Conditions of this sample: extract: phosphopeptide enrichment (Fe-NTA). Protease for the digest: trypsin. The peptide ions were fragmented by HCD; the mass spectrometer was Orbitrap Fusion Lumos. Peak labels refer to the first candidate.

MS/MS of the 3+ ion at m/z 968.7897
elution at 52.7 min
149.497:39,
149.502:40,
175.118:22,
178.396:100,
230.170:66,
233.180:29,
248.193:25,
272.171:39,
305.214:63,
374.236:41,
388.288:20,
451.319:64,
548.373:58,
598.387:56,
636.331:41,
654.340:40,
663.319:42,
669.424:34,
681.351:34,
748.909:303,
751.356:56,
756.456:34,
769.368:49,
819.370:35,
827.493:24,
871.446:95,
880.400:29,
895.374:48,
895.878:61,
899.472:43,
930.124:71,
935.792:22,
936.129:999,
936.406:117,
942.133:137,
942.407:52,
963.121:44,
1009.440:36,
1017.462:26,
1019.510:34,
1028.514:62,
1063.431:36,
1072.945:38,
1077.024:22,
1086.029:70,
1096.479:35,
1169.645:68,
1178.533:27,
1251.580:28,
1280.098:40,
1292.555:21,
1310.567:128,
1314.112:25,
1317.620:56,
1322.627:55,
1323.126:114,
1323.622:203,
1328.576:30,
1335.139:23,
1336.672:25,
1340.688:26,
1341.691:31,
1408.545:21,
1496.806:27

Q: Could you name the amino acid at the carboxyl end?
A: Lysine (K).

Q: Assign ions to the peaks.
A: 451.319: y1; 598.387: y2; 669.424: y3; 756.456: y4; 827.493: y5; 1169.645: y9; 1496.806: y12; 748.909: y12++; 899.472: y15++; 1028.514: y17++; 1086.029: y18++; 1408.545: b9; 1019.510: y17-H2O++; 1077.024: y18-H2O++; 636.331: b3-H3PO4; 751.356: b4-H3PO4; 880.400: b5-H3PO4; 1009.440: b6-H3PO4; 1096.479: b7-H3PO4; 1310.567: b9-H3PO4; 819.370: b12-H3PO4++; 1178.533: b20-H3PO4++; 936.129: precursor-H3PO4+++; 305.214: whole tag

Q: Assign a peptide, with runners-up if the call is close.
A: (tmtpro)-S(ph)FDDEESVDGNRPSSAASAFK(tmtpro), probability 0.90; (tmtpro)-SFDDEES(ph)VDGNRPSSAASAFK(tmtpro), probability 0.05
The doubt is over which residue is modified.

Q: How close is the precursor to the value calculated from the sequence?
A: The expected m/z is 968.7897, making the error 0.0 ppm.

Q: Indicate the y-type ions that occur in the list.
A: y1, y2, y3, y4, y5, y9, y12, y15, y17 and y18.

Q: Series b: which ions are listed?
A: b9.

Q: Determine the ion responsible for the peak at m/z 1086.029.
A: Peak m/z 1086.029 -> y18++: the last 18 residues (DEESVDGNRPSSAASAFK), charge 2+.